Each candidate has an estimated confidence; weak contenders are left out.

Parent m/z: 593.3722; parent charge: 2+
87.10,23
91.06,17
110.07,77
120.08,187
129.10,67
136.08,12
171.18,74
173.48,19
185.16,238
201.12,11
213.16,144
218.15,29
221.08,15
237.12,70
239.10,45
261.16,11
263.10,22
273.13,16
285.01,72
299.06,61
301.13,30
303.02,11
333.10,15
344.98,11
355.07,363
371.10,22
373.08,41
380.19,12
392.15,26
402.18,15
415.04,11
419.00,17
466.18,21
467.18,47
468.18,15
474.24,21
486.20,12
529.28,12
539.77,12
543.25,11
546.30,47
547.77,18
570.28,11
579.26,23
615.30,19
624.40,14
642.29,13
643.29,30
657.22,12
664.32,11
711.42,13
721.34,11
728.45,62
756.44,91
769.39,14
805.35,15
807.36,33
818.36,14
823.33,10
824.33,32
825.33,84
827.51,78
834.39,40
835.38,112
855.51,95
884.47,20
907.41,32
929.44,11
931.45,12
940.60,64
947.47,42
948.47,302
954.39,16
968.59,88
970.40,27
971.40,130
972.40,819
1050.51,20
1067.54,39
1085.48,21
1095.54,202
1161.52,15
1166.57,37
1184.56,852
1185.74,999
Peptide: RLFEPLVIKA
Match probability: 0.85
Also possible: something else (0.15)
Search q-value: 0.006 | From protein: Huntingtin (HTT, P42858) | Species: Homo sapiens | Precursor neutral mass: 1184.730 Da
Peak identities:
  1185.74 parent
  120.08 immonium F
  855.51 b7
  756.44 b6
  968.59 b8
  827.51 a7
  940.60 a8
  728.45 a6
  546.30 b4
  218.15 y2
  529.28 b4-NH3
  201.12 y2-NH3
Further peaks fit a co-eluting peptide: VIFDEIHYM(ox)/2 at m/z 591.78, with b2 213.16, y3 466.18, y4 579.26, y6 823.33, y7 970.40

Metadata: Derived from Homo sapiens. The analysis was done without digesting the sample with a protease. Acquisition instrument: Orbitrap Fusion.